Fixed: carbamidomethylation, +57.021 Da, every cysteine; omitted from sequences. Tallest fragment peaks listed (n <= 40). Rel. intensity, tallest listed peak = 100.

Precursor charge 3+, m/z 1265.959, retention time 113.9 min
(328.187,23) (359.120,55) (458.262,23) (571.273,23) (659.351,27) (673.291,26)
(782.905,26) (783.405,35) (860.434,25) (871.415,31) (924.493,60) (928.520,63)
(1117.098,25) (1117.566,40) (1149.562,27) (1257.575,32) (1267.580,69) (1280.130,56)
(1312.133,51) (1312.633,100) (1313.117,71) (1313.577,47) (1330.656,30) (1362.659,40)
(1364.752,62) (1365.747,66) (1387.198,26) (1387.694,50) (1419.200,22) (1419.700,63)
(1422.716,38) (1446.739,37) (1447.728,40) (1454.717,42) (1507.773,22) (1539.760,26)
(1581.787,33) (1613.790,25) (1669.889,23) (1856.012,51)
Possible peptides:
- LVDQDFGLALTPNDM(+15.99)LAAVACPVLSEDYFRPWR	fairly confident
Modified residues: oxidation on M15 | Chemical formula: C171H259N43O51S2 | Explained intensity: 50% | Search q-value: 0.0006 | Protein: Heat shock protein 20.8 (Hsp20.8A, Q9GN07) | Residues: 23-55 | Measured neutral mass: 3794.855 Da | Stretches of unproven order: L1-D3, Q4-D5, G7-L8, P12-C21, P22-D27, Y28-R33
Peaks accounted for: 924.493 = y6; 782.905 = y12++; 1312.133 = y22++; 1362.659 = y23++; 1419.200 = y24++; 1454.717 = y25++; 1539.760 = y27++; 328.187 = b3; 571.273 = b5; 1280.130 = y22-CH4SO++; 1330.656 = y23-CH4SO++; 1387.198 = y24-CH4SO++; 1422.716 = y25-CH4SO++; 1507.773 = y27-CH4SO++; 871.415 = b8-NH3; 359.120 = internal DQD; 783.405 = y12++ isotope; 1312.633 = y22++ isotope; 1387.694 = y24-CH4SO++ isotope; 1419.700 = y24++ isotope

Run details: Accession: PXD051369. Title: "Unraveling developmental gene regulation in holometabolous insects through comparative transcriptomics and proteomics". Material from Bombyx mori was analysed. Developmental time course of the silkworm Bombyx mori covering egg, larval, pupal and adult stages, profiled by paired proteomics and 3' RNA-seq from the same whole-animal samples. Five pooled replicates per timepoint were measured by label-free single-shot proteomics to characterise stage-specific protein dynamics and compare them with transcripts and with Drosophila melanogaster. Sample conditions: material: whole animal; time: egg, freshly laid (white); stage: egg. The proteins underwent trypsin digestion. Spectra were recorded on Orbitrap Exploris 480 using HCD fragmentation.